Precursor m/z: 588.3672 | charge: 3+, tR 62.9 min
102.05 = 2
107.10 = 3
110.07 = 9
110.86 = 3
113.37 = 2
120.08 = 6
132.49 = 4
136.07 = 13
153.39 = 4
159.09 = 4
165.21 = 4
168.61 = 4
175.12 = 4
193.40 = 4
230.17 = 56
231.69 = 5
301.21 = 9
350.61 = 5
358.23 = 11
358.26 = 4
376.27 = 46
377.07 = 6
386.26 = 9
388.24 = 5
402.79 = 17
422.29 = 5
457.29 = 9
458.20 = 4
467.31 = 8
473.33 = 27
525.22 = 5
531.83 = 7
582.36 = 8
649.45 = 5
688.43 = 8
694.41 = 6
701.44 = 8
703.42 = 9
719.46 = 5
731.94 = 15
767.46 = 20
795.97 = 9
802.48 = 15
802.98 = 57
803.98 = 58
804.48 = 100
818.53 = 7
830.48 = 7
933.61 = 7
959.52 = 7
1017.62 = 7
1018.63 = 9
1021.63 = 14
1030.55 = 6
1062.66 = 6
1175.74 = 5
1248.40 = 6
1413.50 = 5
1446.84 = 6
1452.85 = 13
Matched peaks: 376.27 = y(1) +K(+229.16) | 402.79 = y(3)^2+ +AK(+229.16) | 933.61 = y(4) +E | 467.31 = y(4)^2+ | 1062.66 = y(5) +E | 531.83 = y(5)^2+ | 1175.74 = y(6) +I | 688.43 = y(8)^2+ +SL | 731.94 = y(9)^2+ +S | 301.21 = b(1) +(+229.16)-A | 388.24 = b(2) +S | 701.44 = b(5) +SLI | 830.48 = b(6) +E | 959.52 = b(7) +E | 1030.55 = b(8) +A | 694.41 = b(9)^2+ +K(+229.16) | 358.26 = y(1)-H2O | 582.36 = prec-H2O^3+ | 102.05 = imm. E | 230.17 = tag ion
Interpretation: (+229.16)-ASSLIEEAK(+229.16)K(+229.16) (prob. 0.99)
Mods: a TMT 6/10/11-plex tag on the N-terminus, a TMT 6/10/11-plex tag on K9 and a TMT 6/10/11-plex tag on K10 | Formula: C70[13C]12H142N15[15N]3O23 | Calculated monoisotopic mass: 1762.0809 Da | Error: -0.6 ppm | Backbone bonds with an ion: 8 of 9 | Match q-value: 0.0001 | Source protein: Talin 1 (TLN1, A0ABI7X3Y4) | Species: Felis catus | Stretches of unproven order: S3-L4

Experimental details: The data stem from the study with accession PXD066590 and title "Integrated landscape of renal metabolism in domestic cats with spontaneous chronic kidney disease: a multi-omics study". The material is from Felis catus. Sample conditions: material: kidney cortex. The peptides come from proteins digested with trypsin. MS instrument: Orbitrap Fusion Lumos.